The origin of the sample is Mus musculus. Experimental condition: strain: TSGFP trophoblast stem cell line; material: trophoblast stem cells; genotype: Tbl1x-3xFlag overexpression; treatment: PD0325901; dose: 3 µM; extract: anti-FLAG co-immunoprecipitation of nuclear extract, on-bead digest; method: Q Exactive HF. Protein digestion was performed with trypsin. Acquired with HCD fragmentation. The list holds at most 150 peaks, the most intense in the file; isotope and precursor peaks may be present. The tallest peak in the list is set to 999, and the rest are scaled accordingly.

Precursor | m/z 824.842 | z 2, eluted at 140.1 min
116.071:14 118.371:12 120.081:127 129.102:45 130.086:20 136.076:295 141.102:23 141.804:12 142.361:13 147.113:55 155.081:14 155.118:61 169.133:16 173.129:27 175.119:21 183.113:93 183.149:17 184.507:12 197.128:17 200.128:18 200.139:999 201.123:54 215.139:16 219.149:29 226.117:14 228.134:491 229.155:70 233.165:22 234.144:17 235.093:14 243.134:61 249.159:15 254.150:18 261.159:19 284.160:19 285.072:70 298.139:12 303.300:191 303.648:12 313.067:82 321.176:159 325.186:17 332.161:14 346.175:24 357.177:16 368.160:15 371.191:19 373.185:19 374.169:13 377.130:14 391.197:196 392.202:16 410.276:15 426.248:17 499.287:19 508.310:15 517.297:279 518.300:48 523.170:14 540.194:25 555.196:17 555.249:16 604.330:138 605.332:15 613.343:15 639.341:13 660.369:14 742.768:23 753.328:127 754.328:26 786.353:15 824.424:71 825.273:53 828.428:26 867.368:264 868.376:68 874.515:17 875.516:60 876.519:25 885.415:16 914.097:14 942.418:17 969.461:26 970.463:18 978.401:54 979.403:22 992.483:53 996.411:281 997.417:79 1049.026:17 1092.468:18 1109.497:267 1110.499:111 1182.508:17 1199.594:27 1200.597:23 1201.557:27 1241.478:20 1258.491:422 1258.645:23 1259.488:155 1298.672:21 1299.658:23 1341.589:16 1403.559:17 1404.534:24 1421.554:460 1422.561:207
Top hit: NIYC(mmts)LENC(mmts)SPVSSK (confidence 99%)
Modifications: methylthio (MMTS) blocking on C4 and methylthio (MMTS) blocking on C8 | Molecular formula: C67H109N17O23S4 | Calculated mass: 1647.6765 Da | Protein match: Probable helicase senataxin (Setx, A2AKX3) | Taxon: Mus musculus
Matched peaks:
| m/z | ion |
|---|---|
| 147.113 | y1 |
| 234.144 | y2 |
| 321.176 | y3 |
| 517.297 | y5 |
| 604.330 | y6 |
| 753.328 | y7 |
| 867.368 | y8 |
| 996.411 | y9 |
| 1109.497 | y10 |
| 555.249 | y10^2+ |
| 1258.491 | y11 |
| 1421.554 | y12 |
| 228.134 | b2 |
| 391.197 | b3 |
| 540.194 | b4 |
| 129.102 | y1-18 |
| 130.086 | y1-17 |
| 499.287 | y5-18 |
| 368.160 | y7-18^2+ |
| 978.401 | y9-18 |
| 1092.468 | y10-17 |
| 1404.534 | y12-17 |
| 373.185 | b3-18 |
| 374.169 | b3-17 |
| 523.170 | b4-17 |
| 200.139 | a2 |
| 169.133 | int. PV-28 |
| 197.128 | int. PV |
| 215.139 | int. LE-28 |
| 243.134 | int. LE |
| 284.160 | int. SPV |
| 285.072 | int. YC(mmts)-28 |
| 313.067 | int. YC(mmts) |
| 357.177 | int. LEN |
| 371.191 | int. SPVS |
| 555.196 | int. YC(mmts)LE |
| 136.076 | Y immonium |
| 392.202 | b3 isotope |
| 518.300 | y5 isotope |
| 605.332 | y6 isotope |
| 754.328 | y7 isotope |
| 868.376 | y8 isotope |
| 979.403 | y9-18 isotope |
| 997.417 | y9 isotope |
| 1110.499 | y10 isotope |
| 1259.488 | y11 isotope |
| 1422.561 | y12 isotope |